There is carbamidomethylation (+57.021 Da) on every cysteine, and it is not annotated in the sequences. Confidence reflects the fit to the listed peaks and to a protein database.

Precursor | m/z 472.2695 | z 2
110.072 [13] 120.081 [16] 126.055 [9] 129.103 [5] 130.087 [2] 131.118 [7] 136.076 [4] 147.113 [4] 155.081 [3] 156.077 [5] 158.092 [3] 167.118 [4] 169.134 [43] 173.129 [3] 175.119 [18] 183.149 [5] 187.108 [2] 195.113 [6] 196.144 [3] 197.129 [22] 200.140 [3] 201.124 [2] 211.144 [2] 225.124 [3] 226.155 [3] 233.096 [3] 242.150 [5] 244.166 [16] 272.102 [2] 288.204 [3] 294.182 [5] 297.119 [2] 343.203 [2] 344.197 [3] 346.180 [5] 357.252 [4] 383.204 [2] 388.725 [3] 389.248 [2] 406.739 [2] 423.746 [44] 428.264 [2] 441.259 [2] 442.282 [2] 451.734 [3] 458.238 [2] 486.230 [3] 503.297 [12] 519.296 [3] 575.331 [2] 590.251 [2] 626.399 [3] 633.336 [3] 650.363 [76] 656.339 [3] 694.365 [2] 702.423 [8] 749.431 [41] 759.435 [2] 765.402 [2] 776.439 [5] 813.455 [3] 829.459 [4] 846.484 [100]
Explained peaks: 175.119 (y1 +R), 288.204 (y2 +L), 389.248 (y3 +T), 503.297 (y4 +N), 650.363 (y5 +F), 749.431 (y6 +V), 846.484 (y7 +P), 423.746 (y7 2+), 195.113 (b2 +PP), 294.182 (b3 +V), 656.339 (b6 +FNT), 158.092 (y1-NH3), 633.336 (y5-NH3), 829.459 (y7-NH3), 167.118 (a2), 169.134 (internal PV-CO), 197.129 (internal PV), 344.197 (internal PVF), 458.238 (internal PVFN), 120.081 (imm. F)
Peptide: PPVFNTLR (almost certain, 99%)
Modifications: none | Calculated mass: 942.5287 Da | Precursor mass error: -4.5 ppm | Cleavages seen: 7 of 7 | Precursor neutral mass: 942.524 Da | Peptide ends: one end was not made by the enzyme | Stretches of unproven order: none

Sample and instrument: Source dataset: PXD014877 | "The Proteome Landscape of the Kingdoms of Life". Experimental condition: organism: Gallus gallus; fraction: high-pH fraction 7. Enzymatic digestion was performed using trypsin. Fragment spectra were generated by HCD and measured on Q Exactive.